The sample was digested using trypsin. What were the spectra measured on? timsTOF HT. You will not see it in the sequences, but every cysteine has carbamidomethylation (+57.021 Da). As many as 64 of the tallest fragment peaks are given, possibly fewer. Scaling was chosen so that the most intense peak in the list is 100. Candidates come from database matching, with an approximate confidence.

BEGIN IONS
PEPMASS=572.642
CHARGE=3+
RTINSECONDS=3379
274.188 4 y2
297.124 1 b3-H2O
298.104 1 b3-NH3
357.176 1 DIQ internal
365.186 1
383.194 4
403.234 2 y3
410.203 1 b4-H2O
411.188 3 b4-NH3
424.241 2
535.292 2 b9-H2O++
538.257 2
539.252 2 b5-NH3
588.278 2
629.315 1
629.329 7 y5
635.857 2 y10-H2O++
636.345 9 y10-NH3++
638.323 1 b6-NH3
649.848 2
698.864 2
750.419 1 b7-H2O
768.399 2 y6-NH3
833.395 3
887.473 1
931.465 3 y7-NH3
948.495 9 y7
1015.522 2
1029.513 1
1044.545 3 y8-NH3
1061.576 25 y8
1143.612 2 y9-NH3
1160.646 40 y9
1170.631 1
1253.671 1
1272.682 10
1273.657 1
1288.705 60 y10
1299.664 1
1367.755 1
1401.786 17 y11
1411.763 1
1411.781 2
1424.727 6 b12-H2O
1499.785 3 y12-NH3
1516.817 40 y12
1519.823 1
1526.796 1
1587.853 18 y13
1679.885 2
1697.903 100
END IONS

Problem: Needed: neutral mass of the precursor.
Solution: 1714.904 Da, calculated as (m/z − 1.00728) × 3.

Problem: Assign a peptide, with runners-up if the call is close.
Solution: QADIQVLYRPEEVR
How sure: 0.99
Also possible: nothing close

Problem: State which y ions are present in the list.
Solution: y2, y3, y5, y7, y8, y9, y10, y11, y12 and y13.